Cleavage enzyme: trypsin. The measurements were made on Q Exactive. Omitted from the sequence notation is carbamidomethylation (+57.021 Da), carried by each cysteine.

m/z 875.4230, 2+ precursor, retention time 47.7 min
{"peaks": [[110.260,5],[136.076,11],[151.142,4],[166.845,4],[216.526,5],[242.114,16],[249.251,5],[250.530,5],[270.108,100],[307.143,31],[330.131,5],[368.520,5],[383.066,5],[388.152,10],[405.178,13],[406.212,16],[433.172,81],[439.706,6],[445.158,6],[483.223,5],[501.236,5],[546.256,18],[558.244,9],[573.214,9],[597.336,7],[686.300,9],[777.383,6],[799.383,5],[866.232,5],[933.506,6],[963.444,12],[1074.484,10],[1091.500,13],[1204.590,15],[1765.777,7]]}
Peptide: (+26)-ENYLIQDAEEIVCK (90%)
Theoretical neutral mass: 1748.8291 Da; Mass error: +1.3 ppm; Intensity explained: 75%; Precursor neutral mass: 1748.831 Da; Order taken from the database: E1-N2, D7-A8, E9-I11, C13-K14
Peaks accounted for: 270.11 b2, 433.17 b3, 307.14 y2, 546.26 b4, 406.21 y3, 242.11 a2, 1204.59 y10, 1091.50 y9, 405.18 a3, 963.44 y8, 136.08 imm Y, 1074.48 y9-NH3, 445.16 int. DAEE, 777.38 y6, 330.13 int. AEE